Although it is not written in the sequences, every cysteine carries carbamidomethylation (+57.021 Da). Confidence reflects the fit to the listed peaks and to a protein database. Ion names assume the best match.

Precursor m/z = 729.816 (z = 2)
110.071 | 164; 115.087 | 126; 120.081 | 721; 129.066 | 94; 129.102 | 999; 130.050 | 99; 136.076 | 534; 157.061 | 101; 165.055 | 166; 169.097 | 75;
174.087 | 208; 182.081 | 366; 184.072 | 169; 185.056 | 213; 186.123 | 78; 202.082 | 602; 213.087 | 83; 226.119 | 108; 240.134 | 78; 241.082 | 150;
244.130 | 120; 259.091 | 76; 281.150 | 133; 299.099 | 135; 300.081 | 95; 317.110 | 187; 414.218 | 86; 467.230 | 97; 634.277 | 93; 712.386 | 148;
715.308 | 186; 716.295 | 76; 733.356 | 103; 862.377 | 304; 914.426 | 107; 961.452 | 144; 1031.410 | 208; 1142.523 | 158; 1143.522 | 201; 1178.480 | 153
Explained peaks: {"182.08": "y1", "281.15": "y2", "914.43": "y8", "1142.52": "y10", "202.08": "b2", "317.11": "b3", "1031.41": "b10", "1178.48": "b11", "184.07": "b2-H2O", "185.06": "b2-NH3", "299.10": "b3-H2O", "300.08": "b3-NH3", "174.09": "a2", "186.12": "GK internal", "213.09": "DP internal", "414.22": "PMGK internal", "120.08": "F immonium", "136.08": "Y immonium", "1143.52": "y10 M+1"}
Best candidate: NSDPMGKEGDFVY, probability 99%
Molecular formula: C63H91N15O23S | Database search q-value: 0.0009 | Protein match: SAM and SH3 domain-containing protein 1 (SASH1, O94885) | Measured neutral mass: 1457.617 Da

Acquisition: Sample from Homo sapiens. The study asks how the H3K27M histone mutation shapes HLA class I peptide presentation in paediatric diffuse midline glioma. Patient-derived H3K27M-mutant cell lines and isogenic lines with the mutant allele knocked out were profiled by immunopeptidomics, basal and after IFN-gamma stimulation. This subset holds the untreated BT245 parental and knockout samples, each as two acetonitrile fraction pools. Digestion protocol: none (no protease). These are HCD spectra acquired on Orbitrap Exploris 480.